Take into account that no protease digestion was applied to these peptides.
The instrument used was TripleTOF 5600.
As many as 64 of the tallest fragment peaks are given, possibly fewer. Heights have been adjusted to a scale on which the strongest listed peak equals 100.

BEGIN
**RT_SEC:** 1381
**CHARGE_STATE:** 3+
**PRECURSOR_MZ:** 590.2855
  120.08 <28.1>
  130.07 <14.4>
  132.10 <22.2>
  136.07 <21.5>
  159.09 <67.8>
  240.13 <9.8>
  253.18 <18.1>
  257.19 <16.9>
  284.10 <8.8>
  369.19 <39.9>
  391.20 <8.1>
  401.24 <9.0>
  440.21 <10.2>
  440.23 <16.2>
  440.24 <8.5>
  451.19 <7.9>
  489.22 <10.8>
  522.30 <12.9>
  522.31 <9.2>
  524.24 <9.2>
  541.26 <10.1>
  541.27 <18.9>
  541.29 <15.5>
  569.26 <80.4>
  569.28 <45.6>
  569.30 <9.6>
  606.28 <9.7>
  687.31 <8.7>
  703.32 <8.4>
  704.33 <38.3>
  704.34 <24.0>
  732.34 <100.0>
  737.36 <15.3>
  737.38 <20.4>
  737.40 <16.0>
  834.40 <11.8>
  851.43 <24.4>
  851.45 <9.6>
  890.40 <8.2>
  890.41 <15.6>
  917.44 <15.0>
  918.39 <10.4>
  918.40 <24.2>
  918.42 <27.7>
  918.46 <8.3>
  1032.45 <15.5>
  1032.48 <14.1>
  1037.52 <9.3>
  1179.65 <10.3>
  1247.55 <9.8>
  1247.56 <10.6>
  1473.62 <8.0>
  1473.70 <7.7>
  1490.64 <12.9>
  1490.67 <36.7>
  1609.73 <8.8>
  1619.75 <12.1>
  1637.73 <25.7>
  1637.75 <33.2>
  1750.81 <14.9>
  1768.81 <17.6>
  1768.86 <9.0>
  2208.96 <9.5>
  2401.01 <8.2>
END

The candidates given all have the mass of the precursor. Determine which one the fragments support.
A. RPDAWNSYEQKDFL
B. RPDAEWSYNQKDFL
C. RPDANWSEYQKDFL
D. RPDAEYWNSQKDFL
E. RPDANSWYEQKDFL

Best fit: D
Ion matches (b and y): 7 for A, 8 for B, 7 for C, 14 for D and 7 for E.

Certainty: confident
Interpreted peaks:
mz,ion
120.08,imm. F
132.10,y1
136.07,imm. Y
159.09,imm. W
369.19,b3
440.23,b4
451.19,b7-NH3^2
522.30,y4
541.27,a5
569.26,b5
704.34,a6
732.34,b6
737.38,y6
834.40,y7-NH3
851.43,y7
890.41,a7
918.42,b7
1032.45,b8
1037.52,y8
1247.55,b10
1473.62,b12-NH3
1490.67,b12
1609.73,a13
1619.75,b13-H2O
1637.73,b13
1768.81,precursor